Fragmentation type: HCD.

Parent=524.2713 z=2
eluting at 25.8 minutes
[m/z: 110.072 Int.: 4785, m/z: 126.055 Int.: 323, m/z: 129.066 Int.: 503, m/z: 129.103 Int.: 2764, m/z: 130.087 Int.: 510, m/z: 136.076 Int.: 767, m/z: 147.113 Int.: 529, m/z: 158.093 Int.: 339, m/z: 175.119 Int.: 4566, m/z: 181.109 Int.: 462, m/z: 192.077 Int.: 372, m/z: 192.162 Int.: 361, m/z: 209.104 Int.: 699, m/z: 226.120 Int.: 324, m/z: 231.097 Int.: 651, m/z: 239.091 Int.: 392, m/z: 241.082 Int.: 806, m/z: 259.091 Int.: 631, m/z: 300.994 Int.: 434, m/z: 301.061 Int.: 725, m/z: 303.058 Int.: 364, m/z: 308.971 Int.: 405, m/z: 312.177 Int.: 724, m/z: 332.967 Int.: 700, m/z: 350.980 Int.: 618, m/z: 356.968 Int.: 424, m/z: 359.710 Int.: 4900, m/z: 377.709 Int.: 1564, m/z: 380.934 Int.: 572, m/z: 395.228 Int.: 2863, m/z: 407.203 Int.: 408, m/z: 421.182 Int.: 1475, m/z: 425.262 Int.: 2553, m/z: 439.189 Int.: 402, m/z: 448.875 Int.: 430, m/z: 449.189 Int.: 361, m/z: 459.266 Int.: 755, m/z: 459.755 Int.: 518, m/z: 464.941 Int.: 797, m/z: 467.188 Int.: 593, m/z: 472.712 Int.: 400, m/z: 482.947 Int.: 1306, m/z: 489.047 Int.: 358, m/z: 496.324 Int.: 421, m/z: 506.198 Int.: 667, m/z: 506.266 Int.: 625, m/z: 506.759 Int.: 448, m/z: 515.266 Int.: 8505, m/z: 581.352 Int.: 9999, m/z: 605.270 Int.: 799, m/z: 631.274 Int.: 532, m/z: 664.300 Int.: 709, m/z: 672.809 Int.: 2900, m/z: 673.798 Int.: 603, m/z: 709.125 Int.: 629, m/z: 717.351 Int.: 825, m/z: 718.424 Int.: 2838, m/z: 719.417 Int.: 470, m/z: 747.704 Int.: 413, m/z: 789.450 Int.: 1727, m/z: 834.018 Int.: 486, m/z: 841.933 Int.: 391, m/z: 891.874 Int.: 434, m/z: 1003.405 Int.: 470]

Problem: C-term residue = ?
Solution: Arginine [R].

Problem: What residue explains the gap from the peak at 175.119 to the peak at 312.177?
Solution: Observed 137.058, residue mass 137.059, matched to histidine (H).

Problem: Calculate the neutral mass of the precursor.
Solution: Subtract 1.00728 from the m/z and multiply the result by 2: 1046.528 Da.

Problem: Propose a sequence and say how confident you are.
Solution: EEAHGVLHR
Estimated probability: 99%

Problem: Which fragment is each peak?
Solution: Imm-H = 110.072, y1-17 = 158.093, y1 = 175.119, int AH-28 = 181.109, int AH = 209.104, a2 = 231.097, b2-18 = 241.082, b2 = 259.091, y2 = 312.177, y6^2+ = 359.710, y7^2+ = 395.228, y3 = 425.262, y8^2+ = 459.755, b4 = 467.188, b5-18 = 506.198, precursor-18^2+ = 515.266, y5 = 581.352, b6-18 = 605.270, y7 = 789.450